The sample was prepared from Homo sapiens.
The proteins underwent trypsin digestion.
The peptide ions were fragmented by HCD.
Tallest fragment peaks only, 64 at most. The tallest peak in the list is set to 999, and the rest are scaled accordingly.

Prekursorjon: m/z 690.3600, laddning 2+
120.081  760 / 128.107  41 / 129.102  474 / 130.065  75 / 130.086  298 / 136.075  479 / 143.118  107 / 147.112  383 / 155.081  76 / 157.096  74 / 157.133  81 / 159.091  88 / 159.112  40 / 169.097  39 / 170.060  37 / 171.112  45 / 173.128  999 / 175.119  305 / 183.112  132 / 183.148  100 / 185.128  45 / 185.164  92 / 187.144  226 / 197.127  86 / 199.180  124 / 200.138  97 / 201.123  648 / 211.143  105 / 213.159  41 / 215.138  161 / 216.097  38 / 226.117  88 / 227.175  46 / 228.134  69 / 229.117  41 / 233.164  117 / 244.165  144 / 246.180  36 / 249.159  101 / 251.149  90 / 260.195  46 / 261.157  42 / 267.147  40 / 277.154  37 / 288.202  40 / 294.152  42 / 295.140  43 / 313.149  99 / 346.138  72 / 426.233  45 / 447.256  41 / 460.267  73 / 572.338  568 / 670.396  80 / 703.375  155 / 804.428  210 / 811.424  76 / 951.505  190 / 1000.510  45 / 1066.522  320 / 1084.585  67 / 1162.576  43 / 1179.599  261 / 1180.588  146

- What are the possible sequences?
    TVIN[Deamidated]FTMPNTIK: 90%

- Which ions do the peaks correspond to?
  imm(F): 120.08
y1-H2O: 129.10
y1-NH3: 130.09
y1: 147.11
a2: 173.13
b2-H2O: 183.11
int. VI-CO: 185.16
int. TI-CO: 187.14
int. TI-H2O: 197.13
b2: 201.12
int. VI: 213.16
int. TI: 215.14
int. NT: 216.10
int. IN[Deamidated]: 229.12
y2: 260.20
int. PNT-H2O: 295.14
int. PNT: 313.15
int. PNTI: 426.23
y5: 572.34
y6: 703.38
y7: 804.43
y8: 951.51
y9: 1066.52
y10-NH3: 1162.58
y10: 1179.60